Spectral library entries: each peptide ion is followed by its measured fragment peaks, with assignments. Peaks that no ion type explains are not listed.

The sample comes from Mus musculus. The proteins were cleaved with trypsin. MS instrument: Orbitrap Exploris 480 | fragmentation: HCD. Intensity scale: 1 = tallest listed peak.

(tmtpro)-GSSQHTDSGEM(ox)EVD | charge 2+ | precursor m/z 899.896
* 249.092/0.075 int. EM(ox)-CO
* 259.077/0.074 int. EM(ox)-H2O
* 274.106/0.050 int. SGE
* 277.087/0.213 int. EM(ox)
* 305.216/0.044 whole tag
* 316.098/0.048 int. GEM(ox)-H2O
* 334.109/0.065 int. GEM(ox)
* 354.143/0.057 int. HTD
* 362.238/0.057 b1
* 376.156/0.108 int. M(ox)EV
* 449.271/0.119 b2
* 463.153/0.077 int. GEM(ox)E
* 500.249/0.149 b7-H2O++
* 508.308/0.049 a3
* 509.253/0.718 b7++
* 536.304/0.167 b3
* 543.764/0.225 b8-H2O++
* 552.769/0.323 b8++
* 572.275/0.363 b9-H2O++
* 581.281/0.390 b9++
* 636.367/0.204 a4
* 636.797/0.296 b10-H2O++
* 645.802/1.000 b10++
* 646.352/0.084 b4-H2O
* 664.363/0.943 b4
* 710.313/0.135 b11-H2O++
* 719.320/0.514 b11++
* 773.427/0.243 a5
* 774.837/0.141 b12-H2O++
* 783.842/0.315 b12++
* 801.422/0.586 b5
* 833.376/0.066 b13++
* 867.896/0.063 p-CH4SO++
* 874.476/0.079 a6
* 902.472/0.142 b6
* 1017.499/0.326 b7
* 1071.426/0.093 y10-CH4SO
* 1104.534/0.067 b8
* 1143.546/0.042 b9-H2O
* 1161.554/0.082 b9
* 1262.602/0.074 a10
* 1290.600/0.137 b10
Confidence: 0.99

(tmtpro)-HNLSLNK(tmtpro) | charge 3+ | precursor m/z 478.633
* 173.130/0.069 int. LS-CO
* 183.114/0.029 int. LS-H2O
* 200.141/0.053 int. NL-CO
* 201.125/0.040 int. LS
* 221.642/0.328 b1++
* 228.136/0.018 int. NL
* 269.658/0.017 b2-H2O++
* 278.664/1.000 b2++
* 297.158/0.037 int. NLS-H2O
* 305.216/0.197 whole tag
* 315.168/0.016 int. NLS
* 326.201/0.017 b3-H2O++
* 335.206/0.153 b3++
* 369.718/0.275 b4-H2O++
* 370.208/0.046 b4-NH3++
* 378.723/0.095 b4++
* 414.281/0.124 a1
* 442.276/0.588 b1
* 451.323/0.233 y1
* 528.324/0.051 a2
* 548.340/0.058 y2-NH3
* 556.321/0.277 b2
* 565.367/0.381 y2
* 641.408/0.018 a3
* 669.405/0.047 b3
* 678.452/0.165 y3
* 728.441/0.017 a4
* 738.427/0.043 b4-H2O
* 739.407/0.011 b4-NH3
* 747.474/0.015 y4-H2O
* 748.459/0.015 y4-NH3
* 756.436/0.028 b4
* 765.485/0.163 y4
* 869.515/0.011 b5
Confidence: 0.98

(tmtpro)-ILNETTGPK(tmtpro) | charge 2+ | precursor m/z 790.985
* 228.136/0.034 int. LN
* 305.216/0.579 whole tag
* 390.306/0.419 a1
* 418.301/1.000 b1
* 451.323/0.321 y1
* 531.387/0.397 b2
* 548.377/0.616 y2
* 605.399/0.707 y3
* 617.435/0.059 a3
* 645.431/0.255 b3
* 688.441/0.028 y4-H2O
* 706.447/0.469 y4
* 746.479/0.115 a4
* 774.474/0.412 b4
* 782.476/0.098 p-NH3++
* 807.496/0.325 y5
* 847.529/0.074 a5
* 857.511/0.064 b5-H2O
* 875.521/0.267 b5
* 918.528/0.041 y6-H2O
* 936.541/0.144 y6
* 948.578/0.029 a6
* 958.560/0.086 b6-H2O
* 976.572/0.269 b6
* 1015.580/0.065 b7-H2O
* 1033.597/0.184 b7
* 1050.583/0.248 y7
* 1145.656/0.040 y8-H2O
* 1163.668/0.303 y8
Confidence: 0.99

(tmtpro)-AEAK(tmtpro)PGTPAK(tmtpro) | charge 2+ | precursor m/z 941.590
* 305.216/0.166 whole tag
* 376.254/0.155 b1
* 451.323/0.194 y1
* 505.299/0.174 b2
* 576.336/0.231 b3
* 619.415/0.554 y3
* 720.463/0.194 y4
* 753.963/0.109 y9++
* 874.539/0.845 y6
* 980.646/0.325 a4
* 1008.641/1.000 b4
* 1263.762/0.196 b7
* 1306.835/0.163 y7
Confidence: 0.99